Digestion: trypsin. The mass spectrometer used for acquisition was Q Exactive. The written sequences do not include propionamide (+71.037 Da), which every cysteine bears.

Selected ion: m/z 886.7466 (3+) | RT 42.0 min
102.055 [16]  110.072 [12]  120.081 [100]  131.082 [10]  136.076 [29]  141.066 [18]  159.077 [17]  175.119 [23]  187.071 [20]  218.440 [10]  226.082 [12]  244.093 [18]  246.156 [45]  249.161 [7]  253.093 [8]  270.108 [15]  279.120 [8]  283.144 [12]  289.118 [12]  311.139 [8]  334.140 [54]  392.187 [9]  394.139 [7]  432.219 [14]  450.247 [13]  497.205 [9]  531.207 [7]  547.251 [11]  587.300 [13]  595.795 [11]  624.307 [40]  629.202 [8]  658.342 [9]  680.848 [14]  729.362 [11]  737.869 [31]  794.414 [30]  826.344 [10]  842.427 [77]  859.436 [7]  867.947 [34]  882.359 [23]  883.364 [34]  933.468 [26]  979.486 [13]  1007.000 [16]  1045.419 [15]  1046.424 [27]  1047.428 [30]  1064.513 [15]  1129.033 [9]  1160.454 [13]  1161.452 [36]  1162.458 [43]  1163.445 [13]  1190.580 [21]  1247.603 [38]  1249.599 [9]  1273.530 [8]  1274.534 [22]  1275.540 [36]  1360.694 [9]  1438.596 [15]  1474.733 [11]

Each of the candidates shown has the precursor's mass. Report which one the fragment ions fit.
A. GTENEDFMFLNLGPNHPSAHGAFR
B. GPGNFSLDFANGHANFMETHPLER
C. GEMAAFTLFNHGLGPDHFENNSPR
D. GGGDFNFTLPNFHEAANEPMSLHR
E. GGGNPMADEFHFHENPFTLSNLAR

A fits best. The b and y ion matches total 22 for A, 1 for B, 3 for C, 1 for D and 2 for E.

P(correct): 0.99
Peak identities: y1 at 175.119, y4 at 450.247, y5 at 587.300, y6 at 658.342, y8 at 842.427, y9 at 979.486, y11 at 1190.580, y11++ at 595.795, y12 at 1247.603, y12++ at 624.307, y13 at 1360.694, y13++ at 680.848, y14 at 1474.733, y14++ at 737.869, y15++ at 794.414, y16++ at 867.947, y17++ at 933.468, y18++ at 1007.000, y19++ at 1064.513, y20++ at 1129.033, b2 at 159.077, b5 at 531.207, y14-NH3++ at 729.362, y16-NH3++ at 859.436, b2-H2O at 141.066, b3-H2O at 270.108, b6-NH3 at 629.202, a2 at 131.082, internal EN-H2O at 226.082, internal EN at 244.093, E immonium at 102.055, H immonium at 110.072, F immonium at 120.081
Likely co-fragmented peptide: DAFYLDYGYDDADAR, charge 2, m/z 885.37; its peaks: b2 at 187.071, y2 at 246.156, b3 at 334.140, y4 at 432.219, b4 at 497.205, y5 at 547.251, y8 at 882.359, y9 at 1045.419, y10 at 1160.454, y11 at 1273.530